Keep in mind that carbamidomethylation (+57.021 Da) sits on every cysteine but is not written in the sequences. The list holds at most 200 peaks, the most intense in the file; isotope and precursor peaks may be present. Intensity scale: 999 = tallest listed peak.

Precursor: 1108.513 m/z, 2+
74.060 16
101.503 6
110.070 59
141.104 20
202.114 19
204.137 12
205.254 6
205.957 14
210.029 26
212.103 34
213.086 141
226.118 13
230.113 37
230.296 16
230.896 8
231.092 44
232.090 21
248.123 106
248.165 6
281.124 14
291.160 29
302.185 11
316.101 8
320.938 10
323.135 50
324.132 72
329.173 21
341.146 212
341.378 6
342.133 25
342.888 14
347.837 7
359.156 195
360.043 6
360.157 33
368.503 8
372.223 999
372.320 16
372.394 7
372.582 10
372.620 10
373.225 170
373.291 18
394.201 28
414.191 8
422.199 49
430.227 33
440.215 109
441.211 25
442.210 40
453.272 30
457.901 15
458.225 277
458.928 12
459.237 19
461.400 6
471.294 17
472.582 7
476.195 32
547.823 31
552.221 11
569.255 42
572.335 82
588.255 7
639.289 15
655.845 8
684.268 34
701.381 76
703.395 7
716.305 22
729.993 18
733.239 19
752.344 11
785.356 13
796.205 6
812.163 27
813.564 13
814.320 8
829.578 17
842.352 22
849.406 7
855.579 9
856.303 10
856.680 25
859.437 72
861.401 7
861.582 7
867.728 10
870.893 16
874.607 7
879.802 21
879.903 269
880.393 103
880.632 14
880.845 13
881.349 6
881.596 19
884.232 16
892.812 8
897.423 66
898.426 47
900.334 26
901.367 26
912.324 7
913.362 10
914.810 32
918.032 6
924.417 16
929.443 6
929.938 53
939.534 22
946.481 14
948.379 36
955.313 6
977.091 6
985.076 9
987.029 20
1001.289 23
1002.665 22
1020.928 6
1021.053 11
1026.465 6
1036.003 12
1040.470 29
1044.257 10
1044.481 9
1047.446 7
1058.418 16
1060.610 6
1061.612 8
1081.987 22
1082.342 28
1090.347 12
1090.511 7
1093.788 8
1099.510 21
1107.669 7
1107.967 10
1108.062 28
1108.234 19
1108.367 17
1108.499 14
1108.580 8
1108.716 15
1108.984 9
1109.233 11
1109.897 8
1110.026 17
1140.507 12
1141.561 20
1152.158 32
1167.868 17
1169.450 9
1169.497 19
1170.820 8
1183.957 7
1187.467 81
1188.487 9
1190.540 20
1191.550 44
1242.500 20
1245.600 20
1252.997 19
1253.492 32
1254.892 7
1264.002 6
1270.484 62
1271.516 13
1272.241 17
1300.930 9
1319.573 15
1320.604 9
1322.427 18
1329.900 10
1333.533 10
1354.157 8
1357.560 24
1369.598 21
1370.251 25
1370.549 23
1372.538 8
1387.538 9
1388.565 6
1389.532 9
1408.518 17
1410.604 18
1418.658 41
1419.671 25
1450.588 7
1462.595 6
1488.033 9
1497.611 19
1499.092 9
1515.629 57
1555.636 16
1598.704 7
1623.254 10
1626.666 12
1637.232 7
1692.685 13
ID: [Acetyl]-STQVPDQVEDESSAETVPAGK
Reliability: 0.99
Modifications: acetylation on the N-terminus; Elemental formula: C91H146N24O40; Bonds covered: 13 of 20; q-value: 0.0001; Protein: Succinate dehydrogenase (sdhB, I3R8D6); Location: 2-22; Protein's organism: Haloferax mediterranei; Residues the ladder does not order: S1-T2, P5-Q7, D10-E11, S13-A14, P18-A19, G20-K21
Labelled peaks: 74.06 -> T immonium, 204.14 -> y2, 212.10 -> internal TQ-H2O, 213.09 -> b2-H2O, 226.12 -> internal PAG, 230.11 -> internal TQ, 231.09 -> b2, 341.15 -> b3-H2O, 342.13 -> b3-NH3, 359.16 -> b3, 360.16 -> b3 iso1, 372.22 -> y4, 430.23 -> a4, 440.22 -> b4-H2O, 458.23 -> b4, 471.29 -> y5, 569.26 -> internal PDQVE, 572.34 -> y6, 701.38 -> y7, 859.44 -> y9, 870.89 -> y17-H2O^2, 879.90 -> y17^2, 880.39 -> b8-NH3, 897.42 -> b8, 898.43 -> b8 iso1, 929.44 -> y18^2, 946.48 -> y10, 1026.47 -> b9, 1099.51 -> precursor-H2O^2, 1190.54 -> y12, 1253.49 -> b11-NH3, 1319.57 -> y13, 1357.56 -> b12, 1418.66 -> y14, 1419.67 -> y14 iso1, 1497.61 -> b14-H2O, 1515.63 -> b14, 1626.67 -> b15-H2O

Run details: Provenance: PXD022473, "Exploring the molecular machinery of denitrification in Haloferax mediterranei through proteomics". Organism of origin: Haloferax mediterranei ATCC 33500. Sample conditions: strain: R-4 (ATCC 33500); material: membrane fraction (detergent micelles); genotype: wild type; treatment: anaerobic with 50 mM nitrate (denitrifying); time: 6 days anaerobic incubation; medium: 20% salt water with 0.5% yeast extract; extract: Triton X-100 solubilised membrane proteins; method: reversed-phase peptide LC, positive ESI QTOF, Auto MS/MS. enzyme=trypsin. The fragments were produced by CID.